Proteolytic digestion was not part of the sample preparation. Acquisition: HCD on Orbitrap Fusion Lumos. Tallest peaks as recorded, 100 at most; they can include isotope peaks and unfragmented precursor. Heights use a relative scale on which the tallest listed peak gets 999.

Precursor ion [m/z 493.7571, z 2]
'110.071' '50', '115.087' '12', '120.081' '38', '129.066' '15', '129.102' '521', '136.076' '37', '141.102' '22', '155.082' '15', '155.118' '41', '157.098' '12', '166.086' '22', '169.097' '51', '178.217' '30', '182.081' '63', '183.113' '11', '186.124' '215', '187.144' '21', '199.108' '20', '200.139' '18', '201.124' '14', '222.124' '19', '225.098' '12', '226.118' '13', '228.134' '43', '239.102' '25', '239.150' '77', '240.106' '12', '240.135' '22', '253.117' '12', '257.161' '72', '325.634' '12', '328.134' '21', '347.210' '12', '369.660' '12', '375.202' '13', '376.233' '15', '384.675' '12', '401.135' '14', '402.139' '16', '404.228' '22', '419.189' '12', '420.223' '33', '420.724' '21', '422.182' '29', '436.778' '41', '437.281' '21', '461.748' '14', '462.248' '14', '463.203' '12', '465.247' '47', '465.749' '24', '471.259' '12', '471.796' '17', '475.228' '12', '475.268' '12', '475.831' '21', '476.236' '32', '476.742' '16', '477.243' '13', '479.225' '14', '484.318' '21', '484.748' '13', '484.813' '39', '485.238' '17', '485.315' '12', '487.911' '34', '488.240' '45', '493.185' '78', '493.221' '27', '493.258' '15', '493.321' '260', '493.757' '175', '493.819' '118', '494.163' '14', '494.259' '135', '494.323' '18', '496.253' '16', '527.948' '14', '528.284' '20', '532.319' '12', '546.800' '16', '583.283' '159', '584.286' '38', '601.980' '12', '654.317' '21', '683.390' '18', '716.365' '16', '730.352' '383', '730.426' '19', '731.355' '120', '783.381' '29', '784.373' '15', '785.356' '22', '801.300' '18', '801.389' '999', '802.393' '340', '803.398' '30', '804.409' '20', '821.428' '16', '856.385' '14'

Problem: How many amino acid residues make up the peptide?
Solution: Residues: 9.

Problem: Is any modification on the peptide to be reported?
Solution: Modifications to report: none.

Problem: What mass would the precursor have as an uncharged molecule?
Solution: A neutral mass of 985.500 Da follows from (m/z − 1.00728) × 2.

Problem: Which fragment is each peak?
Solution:
Imm-F: 120.08
y1+: 166.09
b2-NH3+: 169.10
b2+: 186.12
int(KA): 200.14
b3-H2O+: 239.15
b3-NH3+: 240.14
y2+: 253.12
b3+: 257.16
int(KAF): 347.21
a4+: 376.23
b4+: 404.23
int(AFSR): 462.25
y8++: 465.25
y8++ isotope: 465.75
y4-NH3+: 479.23
precursor-H2O++: 484.75
precursor-NH3++: 485.24
precursor++: 493.76
precursor++ isotope: 494.26
y4+: 496.25
y5+: 583.28
y5+ isotope: 584.29
y6+: 730.35
y6+ isotope: 731.36
y7-H2O+: 783.38
y7+: 801.39
y7+ isotope: 802.39
y7+ 2nd isotope: 803.40
b8+: 821.43

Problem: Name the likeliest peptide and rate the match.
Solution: GKAFSRSSF
P(correct): 90%
Runners-up: GKAFSYRSA (5%)

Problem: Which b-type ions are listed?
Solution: b2, b3, b4 and b8.